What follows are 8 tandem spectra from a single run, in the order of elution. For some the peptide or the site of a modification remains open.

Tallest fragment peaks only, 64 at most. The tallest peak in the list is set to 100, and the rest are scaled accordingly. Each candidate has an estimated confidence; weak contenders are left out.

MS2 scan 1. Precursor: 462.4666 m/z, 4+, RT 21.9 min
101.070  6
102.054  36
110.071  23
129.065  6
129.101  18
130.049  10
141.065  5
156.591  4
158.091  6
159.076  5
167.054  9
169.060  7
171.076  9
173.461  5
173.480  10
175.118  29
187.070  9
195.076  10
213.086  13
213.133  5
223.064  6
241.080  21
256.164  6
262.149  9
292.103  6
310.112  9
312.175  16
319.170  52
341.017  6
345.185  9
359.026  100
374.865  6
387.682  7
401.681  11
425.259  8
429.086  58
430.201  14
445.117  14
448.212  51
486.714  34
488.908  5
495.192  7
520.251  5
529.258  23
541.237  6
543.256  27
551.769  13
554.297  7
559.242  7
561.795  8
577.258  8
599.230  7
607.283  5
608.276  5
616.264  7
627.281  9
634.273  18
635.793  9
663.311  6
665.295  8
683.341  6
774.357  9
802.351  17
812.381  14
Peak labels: [(175.118, "y1+"), (262.149, "y2+"), (319.170, "y3+"), (448.212, "y4+"), (577.258, "y5+"), (634.273, "y6+"), (310.112, "b3+"), (495.192, "b5+"), (608.276, "b6+"), (665.295, "b7+"), (802.351, "b8+"), (401.681, "b8++"), (486.714, "b10++"), (543.256, "b11++"), (607.283, "b12++"), (635.793, "b13++"), (158.091, "y1-NH3+"), (430.201, "y4-H2O+"), (559.242, "y5-H2O+"), (616.264, "y6-H2O+"), (292.103, "b3-H2O+"), (627.281, "b13-NH3++"), (774.357, "a8+"), (159.076, "int GE-CO"), (169.060, "int GE-H2O"), (171.076, "int P[Oxidation]G"), (187.070, "int GE"), (101.070, "Imm-Q"), (102.054, "Imm-E"), (110.071, "Imm-H")]
Interpretation: GDHGQIGHP[Oxidation]GLQGEEGSR
Certainty: 75%
Runners-up: none

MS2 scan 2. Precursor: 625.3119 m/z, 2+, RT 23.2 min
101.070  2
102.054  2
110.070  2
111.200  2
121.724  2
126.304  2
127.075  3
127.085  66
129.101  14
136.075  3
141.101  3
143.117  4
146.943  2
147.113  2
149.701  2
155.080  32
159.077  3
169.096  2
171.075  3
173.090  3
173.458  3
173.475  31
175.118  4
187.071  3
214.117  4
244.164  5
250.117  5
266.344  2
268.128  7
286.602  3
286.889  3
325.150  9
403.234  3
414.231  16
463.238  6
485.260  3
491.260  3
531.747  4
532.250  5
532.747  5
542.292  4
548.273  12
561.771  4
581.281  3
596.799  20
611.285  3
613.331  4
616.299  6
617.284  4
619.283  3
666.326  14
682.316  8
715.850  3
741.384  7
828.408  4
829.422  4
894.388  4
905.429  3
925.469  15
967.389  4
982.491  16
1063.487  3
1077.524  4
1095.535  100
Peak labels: [(147.113, "y1+"), (244.164, "y2+"), (414.231, "y4+"), (542.292, "y6+"), (613.331, "y7+"), (741.384, "y9+"), (828.408, "y10+"), (925.469, "y11+"), (463.238, "y11++"), (982.491, "y12+"), (1095.535, "y13+"), (548.273, "y13++"), (596.799, "y14++"), (155.080, "b2+"), (268.128, "b3+"), (325.150, "b4+"), (129.101, "y1-H2O+"), (1077.524, "y13-H2O+"), (250.117, "b3-H2O+"), (619.283, "b8-H2O+"), (127.085, "a2+"), (616.299, "precursor-H2O++"), (171.075, "int P[Oxidation]G")]
Interpretation: GPP[Oxidation]GPSGAAGAP[Oxidation]GPK
Certainty: 75%
Runners-up: none

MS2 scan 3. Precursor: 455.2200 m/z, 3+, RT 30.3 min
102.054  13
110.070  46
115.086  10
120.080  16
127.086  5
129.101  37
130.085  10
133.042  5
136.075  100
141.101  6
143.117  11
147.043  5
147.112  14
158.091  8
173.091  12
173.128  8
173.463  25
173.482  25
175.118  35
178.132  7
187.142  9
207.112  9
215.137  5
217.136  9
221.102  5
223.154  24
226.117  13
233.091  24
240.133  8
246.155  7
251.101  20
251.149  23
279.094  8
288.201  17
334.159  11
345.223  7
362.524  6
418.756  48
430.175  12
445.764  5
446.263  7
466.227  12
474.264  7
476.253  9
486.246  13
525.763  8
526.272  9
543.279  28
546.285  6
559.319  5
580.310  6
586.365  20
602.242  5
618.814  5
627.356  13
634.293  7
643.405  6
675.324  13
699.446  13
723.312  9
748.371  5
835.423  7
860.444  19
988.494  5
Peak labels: [(175.118, "y1+"), (288.201, "y2+"), (546.285, "y4+"), (675.324, "y5+"), (860.444, "y6+"), (988.494, "y7+"), (543.279, "y8++"), (362.524, "y8+++"), (279.094, "b2+"), (158.091, "y1-NH3+"), (486.246, "y7-NH3++"), (251.101, "a2+"), (102.054, "Imm-E"), (136.075, "Imm-Y")]
Interpretation: YDPQK[Carbamidomethyl]EEELR
Certainty: 70%
Runners-up: none

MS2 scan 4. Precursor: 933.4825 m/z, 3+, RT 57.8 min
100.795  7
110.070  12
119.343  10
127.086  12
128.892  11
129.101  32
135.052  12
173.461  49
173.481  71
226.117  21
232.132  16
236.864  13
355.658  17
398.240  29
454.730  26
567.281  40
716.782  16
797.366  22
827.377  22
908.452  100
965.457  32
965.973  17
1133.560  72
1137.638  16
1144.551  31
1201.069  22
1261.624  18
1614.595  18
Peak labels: [(908.452, "y10+"), (454.730, "y10++"), (1133.560, "y13+"), (567.281, "y13++"), (1261.624, "y15+"), (965.457, "y22++"), (398.240, "b5+"), (129.101, "a2+"), (226.117, "int GAP")]
Interpretation: GVIGAIGATGAPGKDGDVGAPGAPGPAGPAGER isolated at M+1
Certainty: 60%
Runners-up: none

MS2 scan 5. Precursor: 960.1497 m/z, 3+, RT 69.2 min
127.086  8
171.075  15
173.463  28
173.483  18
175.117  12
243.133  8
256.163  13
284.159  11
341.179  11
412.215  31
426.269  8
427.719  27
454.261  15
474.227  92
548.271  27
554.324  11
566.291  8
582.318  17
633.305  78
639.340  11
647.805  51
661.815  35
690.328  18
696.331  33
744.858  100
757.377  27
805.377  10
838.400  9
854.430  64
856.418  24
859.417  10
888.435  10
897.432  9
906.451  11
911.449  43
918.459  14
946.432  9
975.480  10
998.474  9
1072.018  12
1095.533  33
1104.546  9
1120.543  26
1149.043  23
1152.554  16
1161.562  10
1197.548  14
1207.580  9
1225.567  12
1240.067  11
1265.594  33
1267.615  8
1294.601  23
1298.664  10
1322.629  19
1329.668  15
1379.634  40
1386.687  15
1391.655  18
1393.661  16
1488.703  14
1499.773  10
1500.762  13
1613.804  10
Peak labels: [(175.117, "y1+"), (474.227, "y4+"), (757.377, "y7+"), (854.430, "y8+"), (427.719, "y8++"), (911.449, "y9+"), (998.474, "y10+"), (1095.533, "y11+"), (548.271, "y11++"), (1152.554, "y12+"), (1265.594, "y13+"), (633.305, "y13++"), (1322.629, "y14+"), (661.815, "y14++"), (1379.634, "y15+"), (690.328, "y15++"), (859.417, "y19++"), (1072.018, "y24++"), (1120.543, "y25++"), (1149.043, "y26++"), (284.159, "b3+"), (341.179, "b4+"), (454.261, "b5+"), (582.318, "b6+"), (639.340, "b7+"), (906.451, "b10+"), (1104.546, "b12+"), (1329.668, "b15+"), (1386.687, "b16+"), (1499.773, "b17+"), (1613.804, "b19+"), (256.163, "a3+"), (426.269, "a5+"), (554.324, "a6+"), (171.075, "int P[Oxidation]G"), (412.215, "int P[Oxidation]GIQ"), (566.291, "int P[Oxidation]GIQGP")]
Interpretation: GLP[Oxidation]GIQGPP[Oxidation]GPTGPAGIGGP[Oxidation]GPSGPP[Oxidation]GLP[Oxidation]GER
Certainty: 70%
Runners-up: none

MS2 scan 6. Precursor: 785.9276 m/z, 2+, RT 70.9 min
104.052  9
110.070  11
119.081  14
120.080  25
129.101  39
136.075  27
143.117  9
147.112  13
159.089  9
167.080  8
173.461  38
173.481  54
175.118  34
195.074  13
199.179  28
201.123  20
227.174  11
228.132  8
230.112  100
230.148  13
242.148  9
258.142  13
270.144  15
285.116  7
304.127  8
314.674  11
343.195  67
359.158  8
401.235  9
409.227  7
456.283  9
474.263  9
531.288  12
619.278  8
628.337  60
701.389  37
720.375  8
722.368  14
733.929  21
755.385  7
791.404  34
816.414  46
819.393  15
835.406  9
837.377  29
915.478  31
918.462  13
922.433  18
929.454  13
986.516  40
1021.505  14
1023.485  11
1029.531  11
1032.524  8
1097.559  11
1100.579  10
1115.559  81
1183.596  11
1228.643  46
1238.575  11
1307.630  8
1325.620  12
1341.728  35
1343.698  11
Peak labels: [(175.118, "y1+"), (474.263, "y4+"), (701.389, "y6+"), (816.414, "y7+"), (915.478, "y8+"), (986.516, "y9+"), (1115.559, "y10+"), (1228.643, "y11+"), (1341.728, "y12+"), (230.112, "b2+"), (343.195, "b3+"), (456.283, "b4+"), (1097.559, "y10-H2O+"), (199.179, "int LI-CO"), (227.174, "int LI"), (228.132, "int NI"), (242.148, "int QL")]
Interpretation: TQLIEAVN[Deamidated]NIGLER
Certainty: 98%
Runners-up: none

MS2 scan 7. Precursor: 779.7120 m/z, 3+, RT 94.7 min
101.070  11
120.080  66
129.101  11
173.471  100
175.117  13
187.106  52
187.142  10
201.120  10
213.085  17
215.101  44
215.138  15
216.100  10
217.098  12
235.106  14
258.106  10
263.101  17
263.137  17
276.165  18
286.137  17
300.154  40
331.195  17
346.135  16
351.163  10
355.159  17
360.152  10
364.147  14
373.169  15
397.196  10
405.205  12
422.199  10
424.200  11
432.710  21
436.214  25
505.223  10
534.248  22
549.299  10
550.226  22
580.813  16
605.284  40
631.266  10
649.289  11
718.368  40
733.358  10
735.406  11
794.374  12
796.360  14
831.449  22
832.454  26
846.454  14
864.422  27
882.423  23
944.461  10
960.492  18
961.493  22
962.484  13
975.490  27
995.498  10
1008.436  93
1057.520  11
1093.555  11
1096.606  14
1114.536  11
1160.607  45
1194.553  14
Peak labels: [(550.226, "y5+"), (649.289, "y6+"), (796.360, "y7+"), (1008.436, "y9+"), (1194.553, "y11+"), (882.423, "b10+"), (995.498, "b11+"), (129.101, "y1-H2O+"), (351.163, "b4-NH3+"), (422.199, "b5-NH3+"), (794.374, "b9-NH3+"), (864.422, "b10-H2O+"), (101.070, "a1+"), (360.152, "int PDF"), (373.169, "int AEAT"), (631.266, "int PDFVGD"), (120.080, "Imm-F")]
Interpretation: QPAAAAEATALFSVPDFVGDAC[Carbamidomethyl]K isolated at M+1
Certainty: 90%
Runners-up: none

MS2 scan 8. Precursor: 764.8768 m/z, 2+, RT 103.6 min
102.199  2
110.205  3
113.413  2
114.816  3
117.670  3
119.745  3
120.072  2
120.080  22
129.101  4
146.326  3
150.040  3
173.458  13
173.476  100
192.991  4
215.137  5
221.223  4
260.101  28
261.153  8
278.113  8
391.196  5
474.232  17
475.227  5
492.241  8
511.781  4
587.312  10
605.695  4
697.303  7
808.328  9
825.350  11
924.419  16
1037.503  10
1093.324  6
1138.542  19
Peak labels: [(261.153, "y2+"), (697.303, "y5+"), (825.350, "y6+"), (924.419, "y7+"), (1037.503, "y8+"), (1138.542, "y9+"), (278.113, "b2+"), (391.196, "b3+"), (492.241, "b4+"), (129.101, "y1-H2O+"), (808.328, "y6-NH3+"), (260.101, "b2-H2O+"), (474.232, "b4-H2O+"), (587.312, "b5-H2O+"), (215.137, "int LT"), (120.080, "Imm-F")]
Interpretation: [Carbamyl]-SFLTLVQC[Carbamidomethyl]FENK
Certainty: 90%
Runners-up: none

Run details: Source organism: Labeo rohita. SDS lysis, FASP trypsin digestion, C18 tip cleanup; 1 ug peptides on Easy-nLC 1200 with Orbitrap Fusion, 120 min gradient, DDA, label-free quantification. Experimental condition: material: intestine tissue; treatment: vehicle (PBS injection); time: 48 hours post infection. Proteolysis: trypsin. Instrument = Orbitrap Fusion; fragmentation = HCD.